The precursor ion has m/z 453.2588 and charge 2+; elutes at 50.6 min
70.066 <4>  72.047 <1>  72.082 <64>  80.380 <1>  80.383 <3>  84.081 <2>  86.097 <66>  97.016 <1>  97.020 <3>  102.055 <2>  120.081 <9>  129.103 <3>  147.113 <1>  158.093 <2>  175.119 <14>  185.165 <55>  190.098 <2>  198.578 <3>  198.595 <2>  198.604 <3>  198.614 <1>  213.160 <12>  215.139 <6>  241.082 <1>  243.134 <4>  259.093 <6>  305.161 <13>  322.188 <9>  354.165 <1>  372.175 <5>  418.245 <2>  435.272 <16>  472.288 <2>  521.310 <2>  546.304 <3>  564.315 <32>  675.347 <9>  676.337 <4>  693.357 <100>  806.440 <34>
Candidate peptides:
  VLEEIFR | 99%
Mods: none | Molecular formula: C42H68N10O12 | Mass error: +1.4 ppm | Bond coverage: 6 of 6 | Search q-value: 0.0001
Peak annotations: {"imm. V": 72.082, "imm. L/I": 86.097, "imm. E": 102.055, "imm. F": 120.081, "y1-NH3": 158.093, "y1": 175.119, "a2": 185.165, "b2": 213.160, "internal LE-CO": 215.139, "internal EE-H2O": 241.082, "internal LE": 243.134, "internal EE": 259.093, "y2-NH3": 305.161, "y2": 322.188, "internal LEE-H2O": 354.165, "internal LEE": 372.175, "y3-NH3": 418.245, "y3": 435.272, "y4-H2O": 546.304, "y4": 564.315, "y5-H2O": 675.347, "y5-NH3": 676.337, "y5": 693.357, "y6": 806.440}

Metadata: The sample: organism: Treponema phagedenis; material: cell pellet. Proteins were proteolysed with trypsin. Spectra were acquired on Q Exactive.